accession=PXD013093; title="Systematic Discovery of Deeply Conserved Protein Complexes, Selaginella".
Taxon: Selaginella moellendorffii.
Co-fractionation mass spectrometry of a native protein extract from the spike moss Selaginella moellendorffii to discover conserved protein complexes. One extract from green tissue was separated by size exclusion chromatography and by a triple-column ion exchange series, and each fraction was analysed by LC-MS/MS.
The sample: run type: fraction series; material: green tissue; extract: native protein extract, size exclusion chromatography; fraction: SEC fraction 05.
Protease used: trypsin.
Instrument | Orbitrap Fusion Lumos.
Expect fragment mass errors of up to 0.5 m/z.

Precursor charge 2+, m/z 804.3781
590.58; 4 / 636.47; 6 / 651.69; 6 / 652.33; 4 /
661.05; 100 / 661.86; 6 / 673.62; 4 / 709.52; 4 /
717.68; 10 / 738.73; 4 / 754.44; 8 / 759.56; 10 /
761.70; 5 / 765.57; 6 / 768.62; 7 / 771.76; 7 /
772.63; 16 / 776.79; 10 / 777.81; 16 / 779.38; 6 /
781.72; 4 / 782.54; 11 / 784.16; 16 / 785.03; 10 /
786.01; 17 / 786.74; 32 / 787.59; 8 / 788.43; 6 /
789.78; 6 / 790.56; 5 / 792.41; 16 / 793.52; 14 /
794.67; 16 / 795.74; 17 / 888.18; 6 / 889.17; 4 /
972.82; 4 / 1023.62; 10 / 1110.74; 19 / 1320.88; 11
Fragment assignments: 636.47 y6, 765.57 y7 +E, 1023.62 y10 +SNG, 1110.74 y11 +S, 1320.88 y13 +PL, 661.05 y13^2, 717.68 y14^2 +L, 786.74 b8, 972.82 b10 +GE, 768.62 b8-18, 795.74 precursor-18^2, 787.59 b8 isotope
Putative peptide: SSLPLSSNGESSSEAR (90%)
Modifications: none
Molecular formula: C63H106N20O29
Monoisotopic mass: 1606.7435 Da
Precursor mass error: -1.1 ppm
Matched intensity: 49%
Cleavages seen: 7 of 15